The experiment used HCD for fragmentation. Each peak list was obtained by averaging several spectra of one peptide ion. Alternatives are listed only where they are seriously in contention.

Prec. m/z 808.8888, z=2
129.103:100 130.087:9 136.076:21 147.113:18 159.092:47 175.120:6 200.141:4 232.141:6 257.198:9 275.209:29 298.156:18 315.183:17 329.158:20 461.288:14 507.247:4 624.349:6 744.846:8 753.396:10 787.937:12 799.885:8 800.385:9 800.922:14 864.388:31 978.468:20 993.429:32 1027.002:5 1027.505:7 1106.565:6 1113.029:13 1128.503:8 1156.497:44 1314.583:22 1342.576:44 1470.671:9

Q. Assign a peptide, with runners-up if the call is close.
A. RGDSVSFDEYWKK
P(correct): 99%

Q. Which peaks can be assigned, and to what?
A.
129.103: y1-18
130.087: y1-17
136.076: Imm-Y
147.113: y1
159.092: Imm-W
257.198: y2-18
275.209: y2
315.183: internal WK
329.158: b3
461.288: y3
624.349: y4
753.396: y5
799.885: parent-18(2+)
800.385: parent-17(2+)
864.388: b8
993.429: b9
1128.503: a10
1156.497: b10
1314.583: a11
1342.576: b11
1470.671: b12

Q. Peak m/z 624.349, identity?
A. m/z 624.349 is labelled y4, which refers to the last 4 residues (YWKK), charge 1+.

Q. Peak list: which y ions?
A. y1, y2, y3, y4 and y5.